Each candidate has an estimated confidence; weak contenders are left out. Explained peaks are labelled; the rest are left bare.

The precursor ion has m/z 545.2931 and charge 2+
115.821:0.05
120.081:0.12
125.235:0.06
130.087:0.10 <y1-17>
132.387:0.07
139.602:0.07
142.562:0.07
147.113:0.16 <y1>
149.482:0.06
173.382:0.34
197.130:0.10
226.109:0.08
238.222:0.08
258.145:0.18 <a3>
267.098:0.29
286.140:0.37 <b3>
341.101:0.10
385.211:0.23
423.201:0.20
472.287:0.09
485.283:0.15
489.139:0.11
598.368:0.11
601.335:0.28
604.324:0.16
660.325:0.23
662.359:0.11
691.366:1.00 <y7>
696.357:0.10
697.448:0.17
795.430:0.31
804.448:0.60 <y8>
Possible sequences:
- DGLISSGELAK | 0.90
Theoretical neutral mass: 1088.5714 Da; Precursor mass error: +0.3 ppm; Explained intensity: 39%; Bond coverage: 3 of 10; Protein's organism: Ferrimicrobium acidiphilum; Neutral mass: 1088.572 Da; Order taken from the database: D1-L3, S5-A10

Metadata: The sample comes from Ferrimicrobium acidiphilum DSM 19497. Recorded for this sample: strain: DSM 19497; material: cells. Protein cleavage by trypsin. Fragment spectra were generated by HCD and measured on Orbitrap Fusion.